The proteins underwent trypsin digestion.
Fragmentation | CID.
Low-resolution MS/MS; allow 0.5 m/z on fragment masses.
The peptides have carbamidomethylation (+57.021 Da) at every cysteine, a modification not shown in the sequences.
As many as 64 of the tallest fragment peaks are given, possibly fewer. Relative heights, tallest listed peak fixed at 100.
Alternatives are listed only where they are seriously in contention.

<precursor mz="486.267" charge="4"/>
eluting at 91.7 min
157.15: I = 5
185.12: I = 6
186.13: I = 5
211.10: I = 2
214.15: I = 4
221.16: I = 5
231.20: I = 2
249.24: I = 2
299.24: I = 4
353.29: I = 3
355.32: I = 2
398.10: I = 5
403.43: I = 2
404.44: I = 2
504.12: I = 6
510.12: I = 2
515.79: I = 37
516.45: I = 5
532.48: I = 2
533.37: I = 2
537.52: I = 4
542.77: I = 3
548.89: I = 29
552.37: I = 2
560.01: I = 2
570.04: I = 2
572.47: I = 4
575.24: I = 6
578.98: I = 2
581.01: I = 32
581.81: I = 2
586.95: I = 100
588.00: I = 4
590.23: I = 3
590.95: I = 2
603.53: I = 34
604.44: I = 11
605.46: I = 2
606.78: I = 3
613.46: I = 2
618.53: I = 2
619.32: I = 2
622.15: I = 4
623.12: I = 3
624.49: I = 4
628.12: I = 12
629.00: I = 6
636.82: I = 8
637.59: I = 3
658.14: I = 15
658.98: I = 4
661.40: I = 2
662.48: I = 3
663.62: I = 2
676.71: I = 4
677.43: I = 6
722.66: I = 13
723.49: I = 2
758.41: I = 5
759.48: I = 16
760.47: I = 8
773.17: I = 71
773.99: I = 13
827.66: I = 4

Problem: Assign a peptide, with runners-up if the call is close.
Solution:
  ALNVTEAAVHFDGITAGKK, confident, 99%

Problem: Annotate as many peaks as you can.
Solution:
  586.95 y11(2+)
  658.14 y13(2+)
  722.66 y14(2+)
  773.17 y15(2+)
  515.79 y15(3+)
  548.89 y16(3+)
  185.12 b2
  398.10 b4
  628.12 b6
  629.00 b6 M+1

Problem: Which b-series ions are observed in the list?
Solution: b2, b4 and b6.

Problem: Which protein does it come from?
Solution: Probable cytosol aminopeptidase (pepA, Q6MH10, Bdellovibrio bacteriovorus), residues 102 to 120.